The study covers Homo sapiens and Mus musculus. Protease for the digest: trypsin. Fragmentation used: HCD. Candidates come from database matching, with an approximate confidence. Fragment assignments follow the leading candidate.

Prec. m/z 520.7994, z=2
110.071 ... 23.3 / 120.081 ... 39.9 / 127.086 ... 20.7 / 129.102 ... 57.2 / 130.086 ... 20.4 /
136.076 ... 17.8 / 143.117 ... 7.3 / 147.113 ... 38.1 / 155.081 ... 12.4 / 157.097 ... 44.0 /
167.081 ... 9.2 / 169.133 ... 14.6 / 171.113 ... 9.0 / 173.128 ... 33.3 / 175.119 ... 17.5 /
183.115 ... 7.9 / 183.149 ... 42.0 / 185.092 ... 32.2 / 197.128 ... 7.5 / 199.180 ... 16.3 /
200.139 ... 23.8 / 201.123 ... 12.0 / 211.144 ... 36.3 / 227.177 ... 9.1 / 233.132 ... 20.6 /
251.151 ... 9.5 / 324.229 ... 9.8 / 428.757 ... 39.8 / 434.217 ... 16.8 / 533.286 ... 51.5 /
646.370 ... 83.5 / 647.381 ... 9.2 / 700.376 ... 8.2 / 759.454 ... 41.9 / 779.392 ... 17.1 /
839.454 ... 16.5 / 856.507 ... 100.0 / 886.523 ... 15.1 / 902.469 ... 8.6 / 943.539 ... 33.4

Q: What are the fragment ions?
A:
  157.097 a2
  167.081 b2-18
  175.119 y1
  183.149 int(PL-28)
  185.092 b2
  199.180 int(LI-28)
  211.144 int(PL)
  227.177 int(LI)
  324.229 int(PLI)
  428.757 y7^2+
  434.217 y3
  533.286 y4
  646.370 y5
  759.454 y6
  856.507 y7
  943.539 y8

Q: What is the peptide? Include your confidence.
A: PSPLIVMQR (confident)